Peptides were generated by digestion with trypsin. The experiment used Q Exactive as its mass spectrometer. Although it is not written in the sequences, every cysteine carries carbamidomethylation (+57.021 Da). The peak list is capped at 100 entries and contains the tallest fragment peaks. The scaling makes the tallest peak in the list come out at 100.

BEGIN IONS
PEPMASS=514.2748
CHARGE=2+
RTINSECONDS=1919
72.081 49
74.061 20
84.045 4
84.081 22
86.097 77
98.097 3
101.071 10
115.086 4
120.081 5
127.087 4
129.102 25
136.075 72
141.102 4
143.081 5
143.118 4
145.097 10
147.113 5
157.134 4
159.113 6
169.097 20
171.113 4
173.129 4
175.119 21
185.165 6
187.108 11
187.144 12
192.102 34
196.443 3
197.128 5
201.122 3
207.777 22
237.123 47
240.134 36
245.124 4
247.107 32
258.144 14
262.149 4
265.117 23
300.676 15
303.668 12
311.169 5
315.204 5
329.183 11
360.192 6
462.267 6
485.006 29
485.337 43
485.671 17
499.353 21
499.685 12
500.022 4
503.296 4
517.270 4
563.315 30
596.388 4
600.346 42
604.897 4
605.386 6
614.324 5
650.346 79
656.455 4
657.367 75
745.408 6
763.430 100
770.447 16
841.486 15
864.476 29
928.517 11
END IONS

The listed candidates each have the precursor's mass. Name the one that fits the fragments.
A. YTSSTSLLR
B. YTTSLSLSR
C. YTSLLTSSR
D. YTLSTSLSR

D fits best. Matching the b and y ions to the spectrum gives 4 for A, 6 for B, 6 for C and 8 for D.

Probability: 99%
Peak annotations: 175.119 -> y1, 262.149 -> y2, 462.267 -> y4, 563.315 -> y5, 650.346 -> y6, 763.430 -> y7, 864.476 -> y8, 265.117 -> b2, 245.124 -> y2-17, 247.107 -> b2-18, 360.192 -> b3-18, 237.123 -> a2, 173.129 -> LS-28 internal, 201.122 -> LS internal, 74.061 -> Imm-T, 86.097 -> Imm-L/I, 136.075 -> Imm-Y
Probably mixed in: VSALGPGGLTR/2 at m/z 514.30, with 187.108 -> b2, 258.144 -> b3, 503.296 -> y5, 600.346 -> y6, 657.367 -> y7, 770.447 -> y8, 841.486 -> y9, 928.517 -> y10